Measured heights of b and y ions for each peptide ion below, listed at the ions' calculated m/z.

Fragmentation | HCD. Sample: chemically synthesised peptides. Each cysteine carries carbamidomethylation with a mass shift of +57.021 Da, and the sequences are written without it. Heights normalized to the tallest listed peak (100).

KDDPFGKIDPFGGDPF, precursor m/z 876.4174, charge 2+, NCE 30
166.09 | 1 [y1]; 244.13 | 5 [b2]; 263.14 | 100 [y2]; 359.16 | 31 [b3]; 378.17 | 6 [y3]
435.19 | 1 [y4]; 456.21 | 1 [b4]; 492.21 | 2 [y5]; 508.76 | 1 [b9 2+]; 557.28 | 1 [b10 2+]
575.28 | 1 [y11 2+]; 603.28 | 4 [b5]; 630.82 | 2 [b11 2+]; 639.28 | 1 [y6]; 659.33 | 2 [b12 2+]
660.30 | 2 [b6]; 687.84 | 2 [b13 2+]; 697.34 | 1 [y13 2+]; 736.33 | 19 [y7]; 745.35 | 28 [b14 2+]
754.86 | 1 [y14 2+]; 788.39 | 7 [b7]; 793.88 | 2 [b15 2+]; 851.36 | 3 [y8]; 901.48 | 6 [b8]
964.44 | 1 [y9]; 1016.50 | 22 [b9]; 1092.54 | 1 [y10]; 1113.56 | 1 [b10]; 1149.56 | 3 [y11]
1260.63 | 3 [b11]; 1296.63 | 1 [y12]; 1317.65 | 1 [b12]; 1374.67 | 1 [b13]; 1393.68 | 4 [y13]
1489.70 | 2 [b14]

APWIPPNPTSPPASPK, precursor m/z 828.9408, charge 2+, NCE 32
147.11 | 4 [y1]; 169.10 | 18 [b2]; 244.17 | 13 [y2]; 331.20 | 4 [y3]; 355.18 | 91 [b3]
468.26 | 20 [b4]; 498.26 | 1 [y10 2+]; 499.29 | 2 [y5]; 546.79 | 3 [y11 2+]; 565.31 | 2 [b5]
595.31 | 81 [y12 2+]; 596.34 | 44 [y6]; 683.37 | 7 [y7]; 776.41 | 1 [b7]; 784.42 | 2 [y8]
881.47 | 21 [y9]; 995.52 | 7 [y10]; 1061.54 | 4 [b10]; 1092.57 | 15 [y11]; 1189.62 | 100 [y12]
1302.71 | 2 [y13]

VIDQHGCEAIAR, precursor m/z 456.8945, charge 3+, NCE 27
175.12 | 3 [y1]; 180.12 | 1 [y3 2+]; 213.16 | 8 [b2]; 246.16 | 4 [y2]; 297.16 | 1 [b5 2+]
328.19 | 1 [b3]; 359.24 | 3 [y3]; 360.18 | 1 [y6 2+]; 388.69 | 1 [y7 2+]; 405.68 | 1 [b7 2+]
430.28 | 5 [y4]; 457.22 | 38 [y8 2+]; 470.20 | 1 [b8 2+]; 505.72 | 1 [b9 2+]; 521.25 | 9 [y9 2+]
559.32 | 4 [y5]; 578.76 | 100 [y10 2+]; 593.30 | 1 [b5]; 635.30 | 50 [y11 2+]; 650.33 | 1 [b6]
719.35 | 3 [y6]; 776.37 | 18 [y7]; 810.36 | 1 [b7]; 913.43 | 5 [y8]; 939.40 | 1 [b8]
1041.49 | 1 [y9]; 1156.52 | 1 [y10]

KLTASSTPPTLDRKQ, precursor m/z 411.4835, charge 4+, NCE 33
147.08 | 17 [y1]; 216.14 | 7 [y3 2+]; 242.19 | 4 [b2]; 254.15 | 1 [y6 3+]; 275.17 | 3 [y2]
286.50 | 1 [y7 3+]; 318.85 | 16 [y8 3+]; 330.20 | 1 [y5 2+]; 343.23 | 6 [b3]; 380.72 | 7 [y6 2+]
414.27 | 11 [b4]; 429.25 | 73 [y7 2+]; 431.27 | 8 [y3]; 477.77 | 100 [y8 2+]; 501.30 | 6 [b5]
528.30 | 2 [y9 2+]; 546.30 | 10 [y4]; 588.34 | 8 [b6]; 659.38 | 15 [y5]; 689.38 | 2 [b7]
760.43 | 21 [y6]; 857.48 | 24 [y7]; 954.54 | 1 [y8]

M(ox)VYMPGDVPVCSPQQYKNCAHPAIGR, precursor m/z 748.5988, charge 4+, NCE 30
175.12 | 7 [y1]; 232.14 | 5 [y2]; 247.11 | 32 [b2]; 257.16 | 1 [y5 2+]; 345.22 | 1 [y3]
410.17 | 88 [b3]; 416.26 | 1 [y4]; 498.25 | 1 [y9 2+]; 513.31 | 28 [y5]; 541.21 | 9 [b4]
547.28 | 5 [y14 3+]; 562.29 | 2 [y10 2+]; 629.63 | 4 [y16 3+]; 643.82 | 2 [y11 2+]; 650.37 | 7 [y6]
695.00 | 33 [y18 3+]; 721.41 | 4 [y7]; 728.03 | 6 [y19 3+]; 785.38 | 2 [y21 3+]; 810.32 | 2 [b7]
817.73 | 56 [y22 3+]; 820.41 | 22 [y14 2+]; 861.41 | 10 [y23 3+]; 863.93 | 16 [y15 2+]; 881.44 | 4 [y8]
909.38 | 5 [b8]; 943.94 | 23 [y16 2+]; 993.48 | 10 [y17 2+]; 995.48 | 10 [y9]; 1042.00 | 100 [y18 2+]
1091.54 | 5 [y19 2+]; 1123.58 | 2 [y10]; 1149.05 | 2 [y20 2+]; 1226.09 | 7 [y22 2+]; 1286.64 | 2 [y11]

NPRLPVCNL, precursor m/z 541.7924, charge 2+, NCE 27
132.10 | 25 [y1]; 246.14 | 37 [y2]; 368.20 | 20 [b3]; 406.18 | 38 [y3]; 481.29 | 44 [b4]
677.41 | 100 [b6]; 837.44 | 55 [b7]; 951.48 | 24 [b8]

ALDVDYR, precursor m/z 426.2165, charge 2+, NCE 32
175.12 | 9 [y1]; 185.13 | 17 [b2]; 276.64 | 1 [y4 2+]; 300.16 | 7 [b3]; 338.18 | 100 [y2]
390.70 | 1 [y6 2+]; 453.21 | 10 [y3]; 552.28 | 18 [y4]; 667.30 | 70 [y5]; 780.39 | 4 [y6]